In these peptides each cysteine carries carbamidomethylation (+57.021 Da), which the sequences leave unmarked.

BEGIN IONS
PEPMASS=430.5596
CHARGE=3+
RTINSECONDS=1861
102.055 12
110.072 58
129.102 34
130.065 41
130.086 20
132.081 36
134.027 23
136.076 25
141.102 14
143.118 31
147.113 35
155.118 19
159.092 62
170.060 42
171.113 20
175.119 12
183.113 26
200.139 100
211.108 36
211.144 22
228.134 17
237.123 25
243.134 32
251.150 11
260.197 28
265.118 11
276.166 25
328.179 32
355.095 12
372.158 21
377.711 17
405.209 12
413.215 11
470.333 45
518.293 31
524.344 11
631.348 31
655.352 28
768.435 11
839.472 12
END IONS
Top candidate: WTYALHLETR
Confidence: near certain
Formula: C60H88N16O16; Bonds covered: 7 of 9; Source protein: Phenylalanine and histidine ammonia-lyase (COPRO5265_0906, B5Y8Z0); Species: Coprothermobacter proteolyticus; Observed mass: 1288.657 Da
Ion assignments: 175.119 (y1), 276.166 (y2), 405.209 (y3), 518.293 (y4), 655.352 (y5), 328.179 (y5++), 768.435 (y6), 839.472 (y7), 102.055 (immonium E), 110.072 (immonium H), 136.076 (immonium Y), 159.092 (immonium W)

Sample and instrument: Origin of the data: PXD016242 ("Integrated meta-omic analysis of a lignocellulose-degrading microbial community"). Experimental condition: organism: SEM1b microbial consortium (Ruminiclostridium thermocellum, Coprothermobacter proteolyticus, Methanothermobacter thermautotrophicus and others); material: cells from culture; medium: spruce cellulose medium; time: 23 h. Enzymatic digestion was performed using trypsin. Measured on Q Exactive (HCD).